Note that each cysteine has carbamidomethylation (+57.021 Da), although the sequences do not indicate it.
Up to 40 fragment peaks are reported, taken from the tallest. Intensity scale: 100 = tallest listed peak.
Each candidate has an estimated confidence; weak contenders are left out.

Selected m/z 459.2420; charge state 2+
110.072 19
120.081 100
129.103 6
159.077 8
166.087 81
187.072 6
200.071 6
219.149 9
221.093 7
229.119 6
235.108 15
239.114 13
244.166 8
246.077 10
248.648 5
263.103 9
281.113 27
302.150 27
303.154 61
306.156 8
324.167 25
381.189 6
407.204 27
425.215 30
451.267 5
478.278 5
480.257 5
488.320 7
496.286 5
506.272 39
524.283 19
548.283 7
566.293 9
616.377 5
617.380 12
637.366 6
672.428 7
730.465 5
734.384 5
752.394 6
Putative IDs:
1) SVHTVIDF (confidence 99%)
Mass error: +4.4 ppm
Intensity explained: 65%
Cleavages seen: 5 of 7
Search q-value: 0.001
Protein match: Adseverin-like (LOC116296709, A0A6P8I6H3)
Position in protein: 385-392
Measured neutral mass: 916.469 Da
Peptide ends: one end was not made by the enzyme
Residues the ladder does not order: S1-H3
Ion assignments: y1 at 166.087; y2 at 281.113; b3 at 324.167; b4 at 425.215; b5 at 524.283; b6 at 637.366; b7 at 752.394; y2-H2O at 263.103; b3-H2O at 306.156; b4-H2O at 407.204; b5-H2O at 506.272; b7-H2O at 734.384; a5 at 496.286; int. ID at 229.119; int. HT at 239.114; int. HTVI at 451.267; imm H at 110.072; imm F at 120.081

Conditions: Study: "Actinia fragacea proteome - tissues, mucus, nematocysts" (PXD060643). Sampled organism(s): Actinia fragacea. The sample: extract: SDT buffer protein extract, trypsin digest. Proteolysis was carried out with trypsin. Instrument: Q Exactive HF, HCD.